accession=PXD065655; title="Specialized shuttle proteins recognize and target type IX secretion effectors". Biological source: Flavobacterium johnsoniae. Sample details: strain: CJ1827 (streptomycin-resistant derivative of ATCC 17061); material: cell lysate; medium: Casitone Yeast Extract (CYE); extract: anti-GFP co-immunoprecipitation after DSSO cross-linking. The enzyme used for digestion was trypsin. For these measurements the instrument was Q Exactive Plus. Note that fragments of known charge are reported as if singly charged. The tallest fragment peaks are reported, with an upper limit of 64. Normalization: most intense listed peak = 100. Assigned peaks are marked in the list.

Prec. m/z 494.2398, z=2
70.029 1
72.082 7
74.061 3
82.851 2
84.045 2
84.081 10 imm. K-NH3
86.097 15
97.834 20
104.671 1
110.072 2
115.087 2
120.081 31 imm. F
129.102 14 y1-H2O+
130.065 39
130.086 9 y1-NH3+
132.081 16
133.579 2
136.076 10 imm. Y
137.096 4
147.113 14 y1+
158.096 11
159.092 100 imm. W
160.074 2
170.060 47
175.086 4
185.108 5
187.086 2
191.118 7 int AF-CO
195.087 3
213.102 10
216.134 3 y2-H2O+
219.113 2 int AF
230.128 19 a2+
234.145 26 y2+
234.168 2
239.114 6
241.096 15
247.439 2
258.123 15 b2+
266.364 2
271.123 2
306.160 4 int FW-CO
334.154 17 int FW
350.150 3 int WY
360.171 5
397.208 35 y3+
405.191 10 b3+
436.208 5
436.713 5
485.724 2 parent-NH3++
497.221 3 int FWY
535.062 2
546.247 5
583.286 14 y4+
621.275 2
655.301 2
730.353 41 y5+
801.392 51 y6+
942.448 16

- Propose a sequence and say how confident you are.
  WAFWYSK
Reliability: 0.99